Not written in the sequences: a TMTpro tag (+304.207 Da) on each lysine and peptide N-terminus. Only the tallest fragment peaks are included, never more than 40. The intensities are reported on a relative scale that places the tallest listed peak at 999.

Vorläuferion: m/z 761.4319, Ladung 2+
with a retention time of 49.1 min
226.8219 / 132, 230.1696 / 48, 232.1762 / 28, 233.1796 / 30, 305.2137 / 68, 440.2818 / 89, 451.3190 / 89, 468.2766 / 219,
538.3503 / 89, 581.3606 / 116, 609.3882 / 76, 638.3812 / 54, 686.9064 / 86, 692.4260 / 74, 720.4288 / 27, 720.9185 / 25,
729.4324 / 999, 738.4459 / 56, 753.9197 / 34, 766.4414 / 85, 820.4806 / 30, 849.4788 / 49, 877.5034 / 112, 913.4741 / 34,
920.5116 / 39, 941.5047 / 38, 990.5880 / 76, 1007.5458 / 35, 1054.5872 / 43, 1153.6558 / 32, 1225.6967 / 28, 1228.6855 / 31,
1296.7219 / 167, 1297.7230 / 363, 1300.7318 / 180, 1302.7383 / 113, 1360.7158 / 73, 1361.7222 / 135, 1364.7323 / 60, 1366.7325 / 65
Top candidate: YLGQM[Oxidation]ASK [high]
Modified residues: oxidation on M5; Chemical formula: C55[13C]14H114N12[15N]4O19S; Theoretical neutral mass: 1520.8518 Da; Error: -1.7 ppm; Matched intensity: 60%; Cleavages seen: 7 of 7; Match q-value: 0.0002; Protein: Short/branched chain specific acyl-CoA dehydrogenase, mitochondrial (Bd1973, Q6MLN4); Protein positions: 119-126; Species: Bdellovibrio bacteriovorus; Observed mass: 1520.849 Da
Matched peaks: 729.4324 (p-CH4SO^2) | 468.2766 (b1) | 581.3606 (b2) | 877.5034 (y6-CH4SO) | 440.2818 (a1) | 451.3190 (y1) | 538.3503 (y2) | 766.4414 (b4) | 609.3882 (y3) | 990.5880 (y7-CH4SO) | 692.4260 (y4-CH4SO) | 305.2137 (cleaved tag) | 738.4459 (a4) | 638.3812 (b3) | 849.4788 (b5-CH4SO) | 1054.5872 (y7) | 920.5116 (b6-CH4SO) | 941.5047 (y6) | 1007.5458 (b7-CH4SO) | 913.4741 (b5) | 820.4806 (y5-CH4SO)

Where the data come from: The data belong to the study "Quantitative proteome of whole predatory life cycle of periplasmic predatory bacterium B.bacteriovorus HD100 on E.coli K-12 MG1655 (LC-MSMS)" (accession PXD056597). Taxonomy: Bdellovibrio bacteriovorus HD100. Recorded for this sample: strain: HD100 and K-12 MG1655; material: cell pellet; genotype: wild type; medium: Ca/HEPES buffer. Peptides were produced with trypsin as the protease. Instrument = Orbitrap Fusion Lumos.